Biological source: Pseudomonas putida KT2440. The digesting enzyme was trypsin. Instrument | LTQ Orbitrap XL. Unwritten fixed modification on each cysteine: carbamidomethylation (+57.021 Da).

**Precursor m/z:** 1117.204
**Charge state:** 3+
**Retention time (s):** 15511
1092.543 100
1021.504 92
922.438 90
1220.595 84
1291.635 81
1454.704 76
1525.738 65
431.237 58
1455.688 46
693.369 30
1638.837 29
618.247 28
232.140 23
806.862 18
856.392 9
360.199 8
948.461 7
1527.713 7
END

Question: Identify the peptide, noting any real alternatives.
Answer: MDKQDPQQQWQQAVIAYAQAVNDYVAQGR
Confidence: confident, 99%

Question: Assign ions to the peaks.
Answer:
1092.543	y10+
1021.504	y9+
922.438	y8+
1220.595	y11+
1291.635	y12+
1454.704	y13+
1525.738	y14+
431.237	y4+
693.369	y6+
1638.837	y15+
618.247	b5+
232.140	y2+
806.862	b13++
856.392	b14++
360.199	y3+
948.461	b16++

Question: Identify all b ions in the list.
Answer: b5, b13, b14 and b16.

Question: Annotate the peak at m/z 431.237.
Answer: m/z 431.237 is identified as y4+, representing the last 4 residues (AQGR), charge 1+.

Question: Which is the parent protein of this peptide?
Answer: Uncharacterized protein (PP_5521, A0A140FW75), residues 13 to 41.

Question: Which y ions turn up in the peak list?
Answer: y2, y3, y4, y6, y8, y9, y10, y11, y12, y13, y14 and y15.